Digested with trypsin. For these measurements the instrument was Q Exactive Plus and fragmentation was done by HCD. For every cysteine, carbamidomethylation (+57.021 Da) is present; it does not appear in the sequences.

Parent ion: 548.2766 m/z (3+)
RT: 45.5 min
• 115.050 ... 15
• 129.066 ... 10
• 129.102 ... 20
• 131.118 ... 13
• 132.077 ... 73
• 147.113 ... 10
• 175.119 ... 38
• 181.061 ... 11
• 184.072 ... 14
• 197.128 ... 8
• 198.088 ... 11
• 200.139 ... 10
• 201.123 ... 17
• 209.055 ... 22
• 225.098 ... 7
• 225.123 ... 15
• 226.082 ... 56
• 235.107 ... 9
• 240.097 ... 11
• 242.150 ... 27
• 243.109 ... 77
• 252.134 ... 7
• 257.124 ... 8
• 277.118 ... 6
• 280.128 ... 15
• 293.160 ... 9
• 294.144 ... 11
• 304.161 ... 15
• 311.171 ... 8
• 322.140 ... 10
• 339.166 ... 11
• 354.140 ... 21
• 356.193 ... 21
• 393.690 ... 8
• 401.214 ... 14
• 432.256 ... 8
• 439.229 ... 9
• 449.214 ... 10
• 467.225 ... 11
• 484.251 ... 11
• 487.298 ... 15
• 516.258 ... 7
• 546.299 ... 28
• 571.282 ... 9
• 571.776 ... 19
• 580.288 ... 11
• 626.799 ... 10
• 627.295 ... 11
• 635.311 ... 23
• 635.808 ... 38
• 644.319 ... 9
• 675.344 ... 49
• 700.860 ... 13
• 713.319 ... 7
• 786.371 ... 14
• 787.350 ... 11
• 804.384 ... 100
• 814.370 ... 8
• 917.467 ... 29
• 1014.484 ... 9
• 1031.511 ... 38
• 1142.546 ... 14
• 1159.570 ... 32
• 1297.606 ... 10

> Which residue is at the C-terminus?
R, arginine.

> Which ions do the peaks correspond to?
175.12: y1; 225.10: b2-H2O; 226.08: b2-NH3; 242.15: internal-QL; 243.11: b2; 257.12: internal-QQ; 304.16: y2; 339.17: b3-NH3; 356.19: b3; 393.69: y6-H2O++; 432.26: y3; 467.23: b4-NH3; 484.25: b4; 516.26: y8++; 546.30: y4; 571.28: y9-H2O++; 571.78: y9-NH3++; 580.29: y9++; 635.31: y10-H2O++; 635.81: y10-NH3++; 644.32: y10++; 675.34: y5; 700.86: y11++; 786.37: y6-H2O; 787.35: y6-NH3; 804.38: y6; 917.47: y7; 1014.48: y8-NH3; 1031.51: y8; 1142.55: y9-NH3; 1159.57: y9

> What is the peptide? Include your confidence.
1) NQLQQNIEENKER | almost certain

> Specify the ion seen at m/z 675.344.
The peak at m/z 675.344 is the ion y5, which here means the last 5 residues (ENKER), charge 1+.

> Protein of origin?
Neurabin-1 (Ppp1r9a, H3BJD6), residues 717 to 729.

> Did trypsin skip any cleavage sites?
The sequence shows 1: after K11.